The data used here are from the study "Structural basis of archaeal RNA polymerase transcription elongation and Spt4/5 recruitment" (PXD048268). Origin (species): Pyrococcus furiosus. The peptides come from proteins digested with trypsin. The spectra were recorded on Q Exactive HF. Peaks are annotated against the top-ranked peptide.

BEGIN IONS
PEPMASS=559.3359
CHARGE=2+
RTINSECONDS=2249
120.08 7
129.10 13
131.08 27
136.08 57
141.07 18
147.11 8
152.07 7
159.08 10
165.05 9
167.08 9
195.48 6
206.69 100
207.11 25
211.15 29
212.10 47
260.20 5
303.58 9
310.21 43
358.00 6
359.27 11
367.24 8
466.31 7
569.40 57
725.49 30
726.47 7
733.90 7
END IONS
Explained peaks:
147.11 y1
260.20 y2
359.27 y3
569.40 y5
725.49 y7
159.08 b2
129.10 y1-H2O
141.07 b2-H2O
212.10 b3-H2O
131.08 a2
211.15 internal-PL
310.21 internal-VPL
367.24 internal-GVPL
136.08 immonium Y
Best match: ASAYGVPLVIK (99%)
Molecular formula: C53H88N12O14
Mass error: +2.6 ppm
Bond coverage: 6 of 10
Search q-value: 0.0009
Order not fixed by the main ion series: A1-S2, A3-Y4, G5-V6, P7-L8